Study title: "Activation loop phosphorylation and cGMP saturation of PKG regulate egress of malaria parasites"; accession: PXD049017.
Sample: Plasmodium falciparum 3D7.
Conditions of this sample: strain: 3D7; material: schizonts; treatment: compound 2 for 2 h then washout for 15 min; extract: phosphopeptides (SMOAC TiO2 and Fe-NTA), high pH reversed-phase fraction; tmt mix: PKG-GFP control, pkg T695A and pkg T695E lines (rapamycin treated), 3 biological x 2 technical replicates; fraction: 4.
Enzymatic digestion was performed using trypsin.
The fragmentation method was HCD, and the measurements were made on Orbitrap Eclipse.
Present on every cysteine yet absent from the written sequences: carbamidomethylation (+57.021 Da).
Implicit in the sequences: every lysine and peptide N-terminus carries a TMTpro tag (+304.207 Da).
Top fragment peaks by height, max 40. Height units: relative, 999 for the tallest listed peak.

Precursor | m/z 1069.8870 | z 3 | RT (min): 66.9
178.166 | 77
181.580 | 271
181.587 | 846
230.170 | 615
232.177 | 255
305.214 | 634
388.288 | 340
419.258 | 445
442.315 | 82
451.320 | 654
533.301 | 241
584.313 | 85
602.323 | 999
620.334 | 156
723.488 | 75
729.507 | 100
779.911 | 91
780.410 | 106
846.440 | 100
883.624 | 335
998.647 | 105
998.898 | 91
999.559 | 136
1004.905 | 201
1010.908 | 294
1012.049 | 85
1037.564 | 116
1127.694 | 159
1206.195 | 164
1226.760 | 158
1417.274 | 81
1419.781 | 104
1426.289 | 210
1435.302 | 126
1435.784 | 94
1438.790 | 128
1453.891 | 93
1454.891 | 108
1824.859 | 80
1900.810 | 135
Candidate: NNS[+79.9663]PKS[+79.9663]ENDNIVEDKK - 99%
Modifications: phosphorylation on S3 and phosphorylation on S6
Chemical formula: C106[13C]28H225N27[15N]8O49P2
Calculated mass: 3206.6368 Da
Precursor mass error: +0.7 ppm
Intensity explained: 44%
Bond coverage: 8 of 15
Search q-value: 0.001
Source protein: Pinin/SDK/MemA domain-containing protein, putative (PF3D7_1314700, Q8IEG8)
Residues: 317-332
Observed mass: 3206.639 Da
Order taken from the database: S3-D9, N10-I11
Peaks accounted for: 602.32: b3-98 | 451.32: y1 | 305.21: whole tag | 419.26: b1 | 883.62: y2 | 533.30: b2 | 1127.69: y4 | 1226.76: y5 | 1454.89: y7 M+1 | 998.65: y3 | 1453.89: y7 | 442.32: y2^2+